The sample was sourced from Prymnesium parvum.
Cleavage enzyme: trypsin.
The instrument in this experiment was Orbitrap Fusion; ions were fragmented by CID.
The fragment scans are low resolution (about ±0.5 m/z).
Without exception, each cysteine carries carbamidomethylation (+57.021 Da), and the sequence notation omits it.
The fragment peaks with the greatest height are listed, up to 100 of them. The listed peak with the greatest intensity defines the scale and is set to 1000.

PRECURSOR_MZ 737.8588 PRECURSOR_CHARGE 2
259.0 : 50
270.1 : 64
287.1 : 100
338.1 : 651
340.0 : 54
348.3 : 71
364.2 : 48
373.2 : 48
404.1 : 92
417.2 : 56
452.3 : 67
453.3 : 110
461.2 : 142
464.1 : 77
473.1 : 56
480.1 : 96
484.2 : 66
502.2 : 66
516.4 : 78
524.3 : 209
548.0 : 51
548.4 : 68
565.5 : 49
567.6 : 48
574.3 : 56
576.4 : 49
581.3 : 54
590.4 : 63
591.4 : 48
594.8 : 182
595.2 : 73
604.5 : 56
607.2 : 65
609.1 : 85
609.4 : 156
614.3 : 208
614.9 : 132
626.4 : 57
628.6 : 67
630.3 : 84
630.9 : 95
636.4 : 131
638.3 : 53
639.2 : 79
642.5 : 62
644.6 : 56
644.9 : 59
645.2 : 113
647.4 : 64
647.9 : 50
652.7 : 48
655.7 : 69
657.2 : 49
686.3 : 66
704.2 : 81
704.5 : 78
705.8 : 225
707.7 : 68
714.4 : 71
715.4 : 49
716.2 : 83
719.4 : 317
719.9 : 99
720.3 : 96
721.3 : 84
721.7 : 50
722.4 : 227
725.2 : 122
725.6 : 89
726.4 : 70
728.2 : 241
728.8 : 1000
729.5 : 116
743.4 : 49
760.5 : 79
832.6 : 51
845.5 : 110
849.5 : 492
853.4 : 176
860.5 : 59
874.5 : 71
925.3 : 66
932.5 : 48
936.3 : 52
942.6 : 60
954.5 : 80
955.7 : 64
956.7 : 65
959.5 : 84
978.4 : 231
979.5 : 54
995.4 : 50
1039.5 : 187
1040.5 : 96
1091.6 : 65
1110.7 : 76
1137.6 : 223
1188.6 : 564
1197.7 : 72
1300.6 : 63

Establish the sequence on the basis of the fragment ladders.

The precursor ion (m/z 737.8588, charge 2+) has a neutral mass of 1473.703 Da.

The y ions, taken from the C-terminus, build up from water plus a proton (19.018):
y2 338.1: +319.1 = a gap that could be R + Y
y3 453.3: +115.2 = D
y4 524.3: +71.0 = A
y5 639.2: +114.9 = D
y7 849.5: +210.3 = a gap that could be L/I + P
y8 978.4: +128.9 = E
y9 1091.6: +113.2 = L/I
y10 1188.6: +97.0 = P
What remains between the final y ion and the whole peptide (MH+)? 286.1 = a stretch that the mass alone does not identify

We read the b series from the N-terminus, starting from a proton (1.007):
b? 287.1: +286.1 = a stretch that the mass alone does not identify
b? 626.4: +339.3 = a stretch that the mass alone does not identify
b? 1137.6: +511.2 = a stretch that the mass alone does not identify
b? 1300.6: +163.0 = Y
Whole peptide (MH+, less water) minus the last b ion: 156.1 = R

Combined: [286.1 Da]PLE[210.3 Da]DADYR. These steps give only the mass of each gap. Leu and Ile weigh the same, so both are written L.

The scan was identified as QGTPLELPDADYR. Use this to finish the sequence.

Gap 286.1 -> QGT (286.128)
Gap 210.3 -> LP (210.137)
Its calculated mass is 1473.710 Da, and the precursor gives 1473.703.

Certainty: almost certain, 99%
Peak annotations: 338.1 y2; 453.3 y3; 524.3 y4; 639.2 y5; 849.5 y7; 978.4 y8; 1091.6 y9; 1188.6 y10; 594.8 y10(2+); 287.1 b3; 626.4 b6; 1137.6 b11; 1300.6 b12; 719.4 y6-17; 636.4 y11-18(2+); 270.1 b3-17; 722.4 b7-17; 728.8 p-18(2+); 979.5 y8 13C